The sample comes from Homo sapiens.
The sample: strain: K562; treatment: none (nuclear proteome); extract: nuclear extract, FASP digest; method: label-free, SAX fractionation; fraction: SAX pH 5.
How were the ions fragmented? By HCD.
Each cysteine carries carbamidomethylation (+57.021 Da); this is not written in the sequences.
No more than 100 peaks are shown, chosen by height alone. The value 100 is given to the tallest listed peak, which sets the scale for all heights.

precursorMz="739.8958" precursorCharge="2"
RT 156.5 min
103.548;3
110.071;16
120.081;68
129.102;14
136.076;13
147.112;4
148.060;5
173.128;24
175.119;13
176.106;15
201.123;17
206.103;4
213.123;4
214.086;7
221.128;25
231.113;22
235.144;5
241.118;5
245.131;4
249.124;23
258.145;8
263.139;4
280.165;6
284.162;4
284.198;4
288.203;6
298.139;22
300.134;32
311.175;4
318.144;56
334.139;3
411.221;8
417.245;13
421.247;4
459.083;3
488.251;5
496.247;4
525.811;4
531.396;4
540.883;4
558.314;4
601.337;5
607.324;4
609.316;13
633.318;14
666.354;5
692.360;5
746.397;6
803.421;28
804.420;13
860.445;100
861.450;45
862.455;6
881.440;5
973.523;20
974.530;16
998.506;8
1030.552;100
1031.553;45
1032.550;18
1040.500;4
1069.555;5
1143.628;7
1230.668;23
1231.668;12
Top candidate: FTSIGLGGLTDELR [firm]
Molecular formula: C65H107N17O22; Calculated monoisotopic mass: 1477.7777 Da; Precursor error: -0.4 ppm; Organism: Homo sapiens; Observed mass: 1477.777 Da; Residues the ladder does not order: T10-D11
Labelled peaks: 120.08 is immonium F, 173.13 is internal SI-CO, 175.12 is y1, 201.12 is internal SI, 221.13 is a2, 231.11 is b2-H2O, 249.12 is b2, 258.15 is internal SIG, 284.20 is internal IGL, 288.20 is y2, 318.14 is b3-H2O, 417.25 is y3, 488.25 is b5-H2O, 601.34 is b6-H2O, 607.32 is y12-NH3²⁺, 633.32 is y5, 666.35 is y13²⁺, 746.40 is y6, 803.42 is y7, 804.42 is y7 iso1, 860.45 is y8, 861.45 is y8 iso1, 862.46 is y8 iso2, 973.52 is y9, 974.53 is y9 iso1, 1030.55 is y10, 1031.55 is y10 iso1, 1032.55 is y10 iso2, 1143.63 is y11, 1230.67 is y12, 1231.67 is y12 iso1